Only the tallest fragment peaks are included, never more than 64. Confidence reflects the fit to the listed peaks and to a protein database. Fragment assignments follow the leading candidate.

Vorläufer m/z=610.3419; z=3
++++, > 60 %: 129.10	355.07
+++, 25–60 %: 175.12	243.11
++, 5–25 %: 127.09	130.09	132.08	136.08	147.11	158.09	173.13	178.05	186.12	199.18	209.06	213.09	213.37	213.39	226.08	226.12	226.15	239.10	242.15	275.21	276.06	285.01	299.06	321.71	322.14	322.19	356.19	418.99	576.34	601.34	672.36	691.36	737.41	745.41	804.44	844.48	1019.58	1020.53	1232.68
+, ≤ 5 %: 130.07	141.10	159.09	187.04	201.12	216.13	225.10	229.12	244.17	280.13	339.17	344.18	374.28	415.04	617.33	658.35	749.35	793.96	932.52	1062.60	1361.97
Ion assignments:
147.11	y1 +K
275.21	y2 +K
374.28	y3 +V
576.34	y5 +SD
691.36	y6 +D
804.44	y7 +L
1019.58	y9 +SK
1232.68	y11 +NV
737.41	y13²⁺ +LQ
793.96	y14²⁺ +L
243.11	b2 +NQ
356.19	b3 +L
129.10	y1-H2O
130.09	y1-NH3
672.36	y12-NH3²⁺
225.10	b2-H2O
226.08	b2-NH3
339.17	b3-NH3
Interpretation: NQLLQNVSKLDSDVKK
Match confidence: 0.99
Could also be: none
Modified residues: none
Monoisotopic mass: 1828.0054 Da
Cleavages seen: 10 of 15
From protein: Mitochondria-eating protein (DPMN_104258, A0A9D4HCR6)
Protein positions: 73-88
Taxon: Dreissena polymorpha
Residues whose order the peaks leave open: N1-Q2, L4-Q5, N6-V7, S8-K9, S12-D13

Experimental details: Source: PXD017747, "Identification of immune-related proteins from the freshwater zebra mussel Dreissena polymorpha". The material is from Dreissena polymorpha. Proteolytic enzyme: trypsin. Data were collected on Q Exactive HF.